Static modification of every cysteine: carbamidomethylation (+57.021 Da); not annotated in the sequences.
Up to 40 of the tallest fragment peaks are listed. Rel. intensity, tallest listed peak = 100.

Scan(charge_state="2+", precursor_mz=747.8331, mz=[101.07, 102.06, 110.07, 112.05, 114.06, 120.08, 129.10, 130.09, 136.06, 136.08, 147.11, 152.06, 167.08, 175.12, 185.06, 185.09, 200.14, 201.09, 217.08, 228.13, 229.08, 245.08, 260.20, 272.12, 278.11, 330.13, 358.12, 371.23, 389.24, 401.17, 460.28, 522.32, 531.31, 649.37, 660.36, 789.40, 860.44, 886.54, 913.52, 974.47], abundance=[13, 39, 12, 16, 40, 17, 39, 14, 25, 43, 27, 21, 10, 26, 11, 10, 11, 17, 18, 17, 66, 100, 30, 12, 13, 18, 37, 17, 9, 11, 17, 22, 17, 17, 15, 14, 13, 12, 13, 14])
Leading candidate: [Acetyl]-ADEYNAEEAAELK - secure
Mass error: -0.4 ppm | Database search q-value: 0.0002 | From protein: Ribosomal protein S12 (NCU00971, Q7SGF1) | Residues: 2-14 | Neutral mass: 1493.652 Da | Stretches of unproven order: none
Assigned peaks: imm(E) = 102.06; b1 = 114.06; y1-H2O = 129.10; y1-NH3 = 130.09; imm(Y) = 136.08; y1 = 147.11; a2 = 201.09; internal-DE-CO = 217.08; b2 = 229.08; internal-DE = 245.08; y2 = 260.20; internal-EAA = 272.12; internal-YN = 278.11; a3 = 330.13; b3 = 358.12; y3-H2O = 371.23; y3 = 389.24; internal-AEEA = 401.17; y4 = 460.28; y5 = 531.31; y6 = 660.36; y7 = 789.40; y8 = 860.44; y9 = 974.47

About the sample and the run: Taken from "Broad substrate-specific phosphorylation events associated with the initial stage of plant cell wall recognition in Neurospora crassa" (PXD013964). Species sampled: Neurospora crassa. Proteins were digested with trypsin. Data acquired on Q Exactive.